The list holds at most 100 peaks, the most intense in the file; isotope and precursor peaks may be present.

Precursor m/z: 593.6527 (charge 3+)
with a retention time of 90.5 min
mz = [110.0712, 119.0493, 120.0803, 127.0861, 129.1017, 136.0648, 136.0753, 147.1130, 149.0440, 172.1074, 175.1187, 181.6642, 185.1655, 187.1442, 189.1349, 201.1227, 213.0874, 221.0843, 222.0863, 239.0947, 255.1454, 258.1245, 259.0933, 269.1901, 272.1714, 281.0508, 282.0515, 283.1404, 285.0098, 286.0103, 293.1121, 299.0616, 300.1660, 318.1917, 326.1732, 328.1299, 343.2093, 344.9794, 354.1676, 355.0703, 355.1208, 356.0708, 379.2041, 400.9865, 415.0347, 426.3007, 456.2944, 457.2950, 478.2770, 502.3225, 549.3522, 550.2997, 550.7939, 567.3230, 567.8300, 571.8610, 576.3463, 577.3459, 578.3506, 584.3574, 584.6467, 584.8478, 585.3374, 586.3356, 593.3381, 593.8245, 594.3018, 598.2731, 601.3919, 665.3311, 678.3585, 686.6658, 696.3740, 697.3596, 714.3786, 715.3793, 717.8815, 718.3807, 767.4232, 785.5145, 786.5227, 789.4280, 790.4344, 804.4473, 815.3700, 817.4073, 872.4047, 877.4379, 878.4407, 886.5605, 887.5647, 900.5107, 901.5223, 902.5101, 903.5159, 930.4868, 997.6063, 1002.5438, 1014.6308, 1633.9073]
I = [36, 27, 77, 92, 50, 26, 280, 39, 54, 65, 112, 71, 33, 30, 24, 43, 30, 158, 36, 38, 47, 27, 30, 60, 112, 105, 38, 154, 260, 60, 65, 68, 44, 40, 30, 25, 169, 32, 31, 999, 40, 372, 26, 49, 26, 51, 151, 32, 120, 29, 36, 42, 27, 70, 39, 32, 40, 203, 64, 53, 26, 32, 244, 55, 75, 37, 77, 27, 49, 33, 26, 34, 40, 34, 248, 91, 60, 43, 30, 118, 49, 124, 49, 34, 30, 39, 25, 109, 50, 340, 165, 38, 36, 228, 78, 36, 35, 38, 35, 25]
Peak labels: 175.12 is y1 +R, 272.17 is y2 +P, 343.21 is y3 +A, 172.11 is y3^2, 456.29 is y4 +L, 585.34 is y5 +E, 714.38 is y6 +E, 877.44 is y7 +Y, 478.28 is b5, 577.35 is b6 +V, 789.43 is b8 +PD, 902.51 is b9 +L, 255.15 is y2-17, 567.32 is y5-18, 696.37 is y6-18, 697.36 is y6-17, 549.35 is a6, 326.17 is int(PDL), 110.07 is Imm-H, 136.08 is Imm-Y, 457.30 is y4 iso1, 578.35 is b6 iso1, 586.34 is y5 iso1, 715.38 is y6 iso1, 790.43 is b8 iso1, 878.44 is y7 iso1, 903.52 is b9 iso1
Assignment: VVAHAVPDLYEELAPR
Assignment confidence: 0.99
PTMs: none
Molecular formula: C81H127N21O24
Calculated monoisotopic mass: 1777.9363 Da
Precursor error: -0.0 ppm
Intensity explained: 35%
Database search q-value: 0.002
Protein: Uncharacterized protein Rv2567 (Rv2567, P9WL97)
Protein positions: 219-234
Organism: Mycobacterium tuberculosis
Precursor neutral mass: 1777.936 Da

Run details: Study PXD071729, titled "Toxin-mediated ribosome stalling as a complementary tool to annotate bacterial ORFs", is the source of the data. The specimen is from Mycobacterium tuberculosis H37Rv. Digestion enzyme: trypsin. The mass spectrometer was Orbitrap Eclipse.